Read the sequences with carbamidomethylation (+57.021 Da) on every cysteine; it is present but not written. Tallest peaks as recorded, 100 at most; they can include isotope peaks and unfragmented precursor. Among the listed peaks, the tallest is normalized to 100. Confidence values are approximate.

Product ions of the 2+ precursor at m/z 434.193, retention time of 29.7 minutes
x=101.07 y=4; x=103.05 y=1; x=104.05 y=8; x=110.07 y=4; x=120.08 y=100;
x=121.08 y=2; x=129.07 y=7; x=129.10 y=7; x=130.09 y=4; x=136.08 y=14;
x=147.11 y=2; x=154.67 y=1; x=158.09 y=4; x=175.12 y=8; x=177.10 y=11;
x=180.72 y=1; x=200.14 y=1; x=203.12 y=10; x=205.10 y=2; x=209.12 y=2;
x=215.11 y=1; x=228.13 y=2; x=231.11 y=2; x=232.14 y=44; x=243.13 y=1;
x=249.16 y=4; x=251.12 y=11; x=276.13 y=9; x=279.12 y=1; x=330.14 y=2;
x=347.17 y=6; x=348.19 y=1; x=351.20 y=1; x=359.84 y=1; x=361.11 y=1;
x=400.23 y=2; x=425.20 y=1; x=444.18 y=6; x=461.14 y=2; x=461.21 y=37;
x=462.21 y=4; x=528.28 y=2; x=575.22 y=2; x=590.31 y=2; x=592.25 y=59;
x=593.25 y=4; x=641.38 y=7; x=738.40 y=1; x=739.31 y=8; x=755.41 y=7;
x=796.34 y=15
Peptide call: AGFMNDGR, probability 99%
Monoisotopic mass: 866.3705 Da; Matched intensity: 81%; From protein: Aldehyde oxidase (AOX1, Q06278); Precursor neutral mass: 866.371 Da
Peak annotations:
175.12: y1
232.14: y2
347.17: y3
461.21: y4
592.25: y5
739.31: y6
796.34: y7
129.07: b2
276.13: b3
158.09: y1-NH3
215.11: y2-NH3
330.14: y3-NH3
444.18: y4-NH3
101.07: a2
177.10: internal-GF-CO
205.10: internal-GF
251.12: internal-FM-CO
279.12: internal-FM
104.05: imm M
120.08: imm F
121.08: imm F isotope
462.21: y4 isotope
593.25: y5 isotope

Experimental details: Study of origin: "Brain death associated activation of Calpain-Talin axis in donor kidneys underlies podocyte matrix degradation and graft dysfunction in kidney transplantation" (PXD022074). Sample organism: Homo sapiens. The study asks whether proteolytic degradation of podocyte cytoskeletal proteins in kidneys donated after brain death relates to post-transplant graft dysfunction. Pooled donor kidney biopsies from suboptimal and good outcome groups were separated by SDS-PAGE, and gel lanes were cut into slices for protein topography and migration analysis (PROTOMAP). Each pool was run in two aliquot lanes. The sample: run type: fraction series; material: kidney cortex biopsy, pooled; fraction: gel slice 06. For digestion, trypsin was used. The measurements were made on Q Exactive HF.